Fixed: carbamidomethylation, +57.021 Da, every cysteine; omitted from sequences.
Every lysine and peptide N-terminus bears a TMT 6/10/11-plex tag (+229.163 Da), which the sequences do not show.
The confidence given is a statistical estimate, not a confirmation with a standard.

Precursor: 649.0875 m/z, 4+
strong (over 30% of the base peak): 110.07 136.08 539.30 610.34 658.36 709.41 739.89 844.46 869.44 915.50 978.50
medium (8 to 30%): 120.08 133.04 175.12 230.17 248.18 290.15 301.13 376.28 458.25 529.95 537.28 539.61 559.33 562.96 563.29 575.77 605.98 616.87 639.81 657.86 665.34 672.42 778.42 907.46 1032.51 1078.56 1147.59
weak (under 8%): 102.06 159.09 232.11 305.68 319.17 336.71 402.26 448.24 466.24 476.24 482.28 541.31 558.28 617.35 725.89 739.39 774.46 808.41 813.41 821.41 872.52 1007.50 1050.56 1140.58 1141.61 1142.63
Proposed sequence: SEKPNWDYHAEIQAFGSR
How sure: 0.99
Modified residues: only the fixed ones
Bonds covered: 11 of 17
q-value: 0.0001
Precursor neutral mass: 2592.321 Da
Stretches of unproven order: S1-K3, P4-D7, G16-S17
Peaks accounted for: 175.12 (y1), 319.17 (y3), 466.24 (y4), 537.28 (y5), 665.34 (y6), 778.42 (y7), 907.46 (y8), 978.50 (y9), 558.28 (y10 2+), 639.81 (y11 2+), 402.26 (b3 2+), 658.36 (b7 2+), 739.89 (b8 2+), 808.41 (b9 2+), 562.96 (b10 3+), 605.98 (b11 3+), 301.13 (internal-NW), 102.06 (immonium E), 110.07 (immonium H), 120.08 (immonium F), 136.08 (immonium Y), 159.09 (immonium W), 230.17 (cleaved tag), 563.29 (b10 3+ M+1)

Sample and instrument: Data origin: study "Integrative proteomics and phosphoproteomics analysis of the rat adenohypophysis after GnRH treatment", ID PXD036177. Taxonomy: Rattus norvegicus. Sample details: material: adenohypophysis; multiplexed conditions: negative control and GnRH (gonadorelin) treated. Proteins were proteolysed with trypsin. MS instrument: Q Exactive HF | fragmentation: HCD.